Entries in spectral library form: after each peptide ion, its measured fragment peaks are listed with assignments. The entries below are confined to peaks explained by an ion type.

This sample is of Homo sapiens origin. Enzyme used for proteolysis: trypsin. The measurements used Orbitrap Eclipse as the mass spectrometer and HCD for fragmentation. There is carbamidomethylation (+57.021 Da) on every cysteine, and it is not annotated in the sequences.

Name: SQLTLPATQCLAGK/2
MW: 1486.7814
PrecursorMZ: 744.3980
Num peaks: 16
129.10 13 y(1)-H2O
147.11 11 y(1)
197.13 9 int. LT-H2O
204.13 7 y(2)
215.14 7 int. LT
216.10 51 b(2)
275.17 7 y(3)
329.18 10 b(3)
412.22 18 b(4)-H2O
430.23 7 b(4)
525.30 20 b(5)-H2O
543.31 21 b(5)
945.48 100 y(9)
1058.56 15 y(10)
1159.61 16 y(11)
1272.70 10 y(12)
Estimated confidence: 99%